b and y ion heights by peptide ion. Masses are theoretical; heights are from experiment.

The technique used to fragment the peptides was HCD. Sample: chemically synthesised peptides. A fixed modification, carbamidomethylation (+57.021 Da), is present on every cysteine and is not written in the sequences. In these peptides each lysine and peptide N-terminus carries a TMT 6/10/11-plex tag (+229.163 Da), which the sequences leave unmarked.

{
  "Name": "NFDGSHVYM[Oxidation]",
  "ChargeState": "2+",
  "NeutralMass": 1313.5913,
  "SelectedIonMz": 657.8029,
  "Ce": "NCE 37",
  "mz": [166.053,329.117,344.213,444.214,491.282,493.748,606.308,663.330,750.362,887.421,986.489],
  "intensity": [17.00,12.00,5.00,29.00,4.00,4.00,24.00,22.00,100.00,17.00,1.00],
  "label": ["y1+","y2+","b1+","b6++","b2+","b7++","b3+","b4+","b5+","b6+","b7+"]
}

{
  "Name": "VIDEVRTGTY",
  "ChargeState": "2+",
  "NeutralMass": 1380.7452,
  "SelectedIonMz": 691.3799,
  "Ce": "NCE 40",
  "mz": [182.081,283.129,329.239,340.150,441.198,442.323,471.285,521.808,550.319,557.350,597.299,600.843,686.392,696.367,785.461,825.410,940.437,1053.521],
  "intensity": [36.01,22.00,100.00,3.00,3.00,30.00,15.00,1.00,2.00,91.02,8.00,4.00,72.02,43.99,17.00,37.01,9.00,15.00],
  "label": ["y1+","y2+","b1+","y3+","y4+","b2+","b6++","b7++","b8++","b3+","y5+","b9++","b4+","y6+","b5+","y7+","y8+","y9+"]
}

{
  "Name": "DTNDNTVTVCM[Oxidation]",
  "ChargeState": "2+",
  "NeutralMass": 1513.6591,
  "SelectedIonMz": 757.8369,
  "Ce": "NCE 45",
  "mz": [166.053,326.084,345.197,425.152,446.245,560.288,675.315,789.358,890.405,989.474,1090.521],
  "intensity": [50.98,74.02,50.98,2.00,18.01,28.00,100.00,54.00,29.00,5.00,3.00],
  "label": ["y1+","y2+","b1+","y3+","b2+","b3+","b4+","b5+","b6+","b7+","b8+"]
}

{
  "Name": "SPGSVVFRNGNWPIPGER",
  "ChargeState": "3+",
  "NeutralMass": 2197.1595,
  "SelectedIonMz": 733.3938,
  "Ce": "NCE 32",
  "mz": [175.119,317.202,334.690,458.236,530.311,558.308,571.320,587.333,657.377,668.373,672.865,756.445,765.904,771.402,814.431,854.452,870.973,892.963,903.514,941.490,1012.531,1025.516,1139.559],
  "intensity": [100.00,74.02,4.00,58.01,16.00,9.00,5.00,8.00,26.00,43.99,21.00,21.00,18.01,5.00,13.00,7.00,25.00,21.00,7.00,34.01,17.00,8.00,8.00],
  "label": ["y1+","b1+","y6++","y4+","b8++","b4+","y5+","b9++","b5+","y6+","b11++","b6+","b12++","y13++","b13++","y7+","b14++","y16++","b7+","y17++","b17++","y9+","y10+"]
}

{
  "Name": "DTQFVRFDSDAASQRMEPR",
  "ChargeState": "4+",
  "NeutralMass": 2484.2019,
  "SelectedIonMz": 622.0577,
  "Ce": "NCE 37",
  "mz": [175.119,272.172,345.197,401.214,446.245,488.774,523.264,532.255,574.303,619.822,624.294,651.992,663.338,681.807,695.672,714.345,720.852,721.372,738.686,755.341,756.370,791.889,820.440,835.405],
  "intensity": [17.04,100.00,6.82,1.14,2.27,4.54,22.73,4.54,9.09,11.36,6.82,4.54,1.14,2.27,2.27,2.27,22.73,22.73,18.18,3.41,6.82,4.54,1.14,1.14],
  "label": ["y1+","y2+","b1+","y3+","b2+","b6++","y9++","y4+","b3+","b8++","y11++","b15+++","b9++","y12++","b16+++","y18+++","b10++","b4+","b17+++","y13++","b11++","b12++","b5+","b13++"]
}

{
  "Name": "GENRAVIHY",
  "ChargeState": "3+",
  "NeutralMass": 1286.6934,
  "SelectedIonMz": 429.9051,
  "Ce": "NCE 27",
  "mz": [182.081,319.140,343.693,379.211,416.234,428.746,432.224,436.741,485.288,531.293,553.817,602.330,856.484,969.568],
  "intensity": [10.00,7.00,2.00,2.00,8.00,26.00,1.00,8.00,100.00,1.00,41.99,1.00,2.00,2.00],
  "label": ["y1+","y2+","b4++","b5++","b2+","b6++","y3+","y7++","b7++","y4+","b8++","y5+","b6+","b7+"]
}

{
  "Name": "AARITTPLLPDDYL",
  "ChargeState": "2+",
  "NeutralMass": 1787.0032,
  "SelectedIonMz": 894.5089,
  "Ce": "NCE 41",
  "mz": [132.102,295.165,301.207,372.244,470.793,527.335,528.346,583.877,622.272,632.403,641.430,689.916,735.356,742.477,747.430,843.525,940.578,1053.662,1166.746,1378.826,1493.853],
  "intensity": [2.00,17.00,13.00,13.00,26.00,100.00,18.01,33.01,15.00,2.00,3.00,9.00,2.00,6.00,17.00,13.00,6.00,41.99,17.00,4.00,5.00],
  "label": ["y1+","y2+","b1+","b2+","b7++","b8++","b3+","b9++","y5+","b10++","b4+","b11++","y6+","b5+","b12++","b6+","b7+","b8+","b9+","b11+","b12+"]
}

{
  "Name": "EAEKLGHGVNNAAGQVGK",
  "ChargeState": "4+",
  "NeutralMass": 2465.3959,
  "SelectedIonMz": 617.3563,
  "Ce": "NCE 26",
  "mz": [266.686,330.716,359.226,376.276,394.745,427.584,433.297,460.606,498.621,532.366,536.635,560.314,583.993,603.000,612.361,640.872,645.686,660.424,678.709,679.725,690.406,697.716,717.446,747.427,788.483,804.449,839.967,875.486,903.997,968.026],
  "intensity": [5.00,4.00,3.00,5.00,1.00,2.00,89.99,2.00,4.00,40.99,25.00,77.00,70.02,30.00,6.00,1.00,100.00,7.00,41.99,5.00,5.00,2.00,22.00,2.00,9.00,3.00,6.00,11.00,9.00,6.00],
  "label": ["y3++","y4++","y5++","y1+","y6++","b8+++","y2+","b9+++","b10+++","y3+","b11+++","b12+++","b13+++","b14+++","b7++","b8++","b15+++","y4+","b16+++","y16+++","b9++","b17+++","y5+","b10++","y6+","b11++","b12++","b13++","b14++","b15++"]
}

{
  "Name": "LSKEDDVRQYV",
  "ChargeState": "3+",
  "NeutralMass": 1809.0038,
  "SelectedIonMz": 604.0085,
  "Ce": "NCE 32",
  "mz": [118.086,281.150,343.254,394.276,458.797,516.310,565.309,573.824,623.358,664.378,701.409,734.386,779.405],
  "intensity": [1.00,2.00,3.00,2.00,3.00,16.00,9.00,100.00,6.00,42.99,3.00,4.00,6.00],
  "label": ["y1+","y2+","b1+","b3++","b4++","b5++","y4+","b6++","b7++","y5+","b8++","y10++","y6+"]
}

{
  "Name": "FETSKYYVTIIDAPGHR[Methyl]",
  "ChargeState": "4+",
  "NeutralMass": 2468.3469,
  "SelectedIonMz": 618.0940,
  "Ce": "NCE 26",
  "mz": [189.135,240.638,276.156,326.194,333.670,383.215,390.212,446.754,480.268,497.277,506.281,526.313,551.305,607.329,607.845,666.332,689.376,738.911,779.416,789.434,845.976,892.500,902.518,960.032,993.548,995.551],
  "intensity": [5.00,37.01,16.00,3.00,5.00,8.00,23.00,7.00,100.00,8.00,2.00,28.00,39.99,8.00,68.99,91.02,58.98,68.02,50.00,99.02,58.98,9.00,6.00,21.00,10.00,16.00],
  "label": ["y1+","y4++","y5++","y2+","y6++","y3+","y7++","y8++","y4+","y9++","b2+","b5++","y5+","b3+","b6++","y6+","b7++","b8++","y7+","b9++","b10++","y8+","b11++","b12++","y9+","b13++"]
}

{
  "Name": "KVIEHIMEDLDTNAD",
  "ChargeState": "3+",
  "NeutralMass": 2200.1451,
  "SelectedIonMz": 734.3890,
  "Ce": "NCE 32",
  "mz": [134.045,205.082,319.125,343.752,400.294,420.173,464.815,533.345,587.428,589.887,655.407,686.497,719.928,777.442,799.581,833.984,891.497,928.623,942.021,999.043,1065.682,1178.766],
  "intensity": [4.45,11.11,4.45,2.22,4.45,2.22,17.78,91.10,3.33,65.55,34.45,2.22,26.67,100.00,3.33,22.22,58.87,6.67,6.67,3.33,4.45,1.11],
  "label": ["y1+","y2+","y3+","b2++","b3++","y4+","b4++","b5++","b1+","b6++","b7++","b2+","b8++","b9++","b3+","b10++","b11++","b4+","b12++","b13++","b5+","b6+"]
}

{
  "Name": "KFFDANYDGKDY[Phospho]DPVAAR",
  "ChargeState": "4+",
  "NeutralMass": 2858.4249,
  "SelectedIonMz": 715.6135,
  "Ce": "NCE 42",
  "mz": [175.119,246.156,294.218,317.193,367.752,416.262,441.286,498.800,513.314,534.318,587.428,591.340,625.352,628.341,663.694,672.871,700.842,730.385,734.497,758.895,783.047,871.371,986.398,996.592,1181.672],
  "intensity": [26.00,6.00,9.00,13.00,6.00,1.00,5.00,50.00,100.00,8.00,4.00,14.00,1.00,1.00,5.00,3.00,5.00,10.00,1.00,1.00,8.00,3.00,2.00,4.00,2.00],
  "label": ["y1+","y2+","b1++","y3+","b2++","y4+","b3++","b4++","y5+","b5++","b1+","b6++","b10+++","y6+","b11+++","b7++","y10++","b8++","b2+","b9++","b13+++","y7+","y8+","b4+","b6+"]
}

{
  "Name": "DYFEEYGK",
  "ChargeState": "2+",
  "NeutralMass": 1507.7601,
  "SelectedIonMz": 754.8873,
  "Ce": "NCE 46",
  "mz": [345.197,376.276,433.297,508.260,596.361,655.329,725.403,784.371,854.446,913.414,1076.477],
  "intensity": [100.00,25.00,28.00,33.01,18.01,21.00,6.00,22.00,4.00,14.00,3.00],
  "label": ["b1+","y1+","y2+","b2+","y3+","b3+","y4+","b4+","y5+","b5+","b6+"]
}